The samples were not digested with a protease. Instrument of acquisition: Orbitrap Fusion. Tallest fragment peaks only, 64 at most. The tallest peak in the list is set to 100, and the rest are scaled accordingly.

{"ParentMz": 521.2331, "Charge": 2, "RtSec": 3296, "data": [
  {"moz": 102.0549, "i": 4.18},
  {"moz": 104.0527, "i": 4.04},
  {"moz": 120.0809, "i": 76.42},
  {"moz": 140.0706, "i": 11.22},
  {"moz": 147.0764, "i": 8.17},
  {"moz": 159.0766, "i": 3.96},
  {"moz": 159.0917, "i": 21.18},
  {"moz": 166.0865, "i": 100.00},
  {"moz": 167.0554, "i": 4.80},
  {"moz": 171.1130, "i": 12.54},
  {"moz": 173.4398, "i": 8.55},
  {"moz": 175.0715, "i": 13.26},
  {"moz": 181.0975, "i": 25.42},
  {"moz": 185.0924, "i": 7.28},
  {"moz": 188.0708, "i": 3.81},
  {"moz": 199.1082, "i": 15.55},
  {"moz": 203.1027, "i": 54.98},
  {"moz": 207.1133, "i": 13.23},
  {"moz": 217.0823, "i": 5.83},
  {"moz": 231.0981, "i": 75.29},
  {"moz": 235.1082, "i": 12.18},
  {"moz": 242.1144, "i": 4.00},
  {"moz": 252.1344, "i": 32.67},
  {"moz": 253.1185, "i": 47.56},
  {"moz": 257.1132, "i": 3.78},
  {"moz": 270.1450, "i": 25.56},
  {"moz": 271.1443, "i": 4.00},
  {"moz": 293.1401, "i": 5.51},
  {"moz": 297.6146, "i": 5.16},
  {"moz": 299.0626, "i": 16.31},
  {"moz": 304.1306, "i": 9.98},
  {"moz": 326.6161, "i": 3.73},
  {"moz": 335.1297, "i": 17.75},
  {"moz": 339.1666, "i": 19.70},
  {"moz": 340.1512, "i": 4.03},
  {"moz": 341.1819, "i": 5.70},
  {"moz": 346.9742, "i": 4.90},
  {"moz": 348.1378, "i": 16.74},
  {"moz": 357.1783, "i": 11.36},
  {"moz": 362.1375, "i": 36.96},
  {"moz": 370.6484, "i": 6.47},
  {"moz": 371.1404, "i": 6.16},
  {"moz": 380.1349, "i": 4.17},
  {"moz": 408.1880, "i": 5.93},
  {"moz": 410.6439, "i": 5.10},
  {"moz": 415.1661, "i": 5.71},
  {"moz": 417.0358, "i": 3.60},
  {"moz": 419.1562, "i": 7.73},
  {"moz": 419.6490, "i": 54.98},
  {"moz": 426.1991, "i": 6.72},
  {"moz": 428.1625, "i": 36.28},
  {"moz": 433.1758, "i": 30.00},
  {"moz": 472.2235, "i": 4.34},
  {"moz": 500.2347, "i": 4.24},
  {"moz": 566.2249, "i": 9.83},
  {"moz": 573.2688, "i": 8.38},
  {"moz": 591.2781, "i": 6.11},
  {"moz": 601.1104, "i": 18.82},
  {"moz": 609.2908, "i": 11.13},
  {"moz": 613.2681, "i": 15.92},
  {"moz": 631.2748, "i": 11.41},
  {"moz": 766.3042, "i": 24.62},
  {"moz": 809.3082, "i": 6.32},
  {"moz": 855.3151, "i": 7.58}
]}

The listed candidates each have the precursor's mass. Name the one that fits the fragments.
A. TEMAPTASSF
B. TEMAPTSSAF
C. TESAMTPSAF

It's A: TEMAPTASSF. The b and y ion matches total 8 for A, 6 for B and 2 for C.

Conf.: almost certain
Ions assigned: 102.05: imm E, 104.05: imm M, 120.08: imm F, 147.08: SS-CO internal, 159.08: AS internal, 166.09: y1, 171.11: PT-CO internal, 175.07: SS internal, 181.10: PT-H2O internal, 199.11: PT internal, 203.10: a2, 231.10: b2, 235.11: y2-H2O, 252.13: APT-H2O internal, 253.12: y2, 270.15: APT internal, 340.15: y3, 341.18: APTA internal, 357.18: PTAS internal, 362.14: b3, 415.17: b4-H2O, 433.18: b4, 591.28: y6-H2O, 609.29: y6, 613.27: b6-H2O, 631.27: b6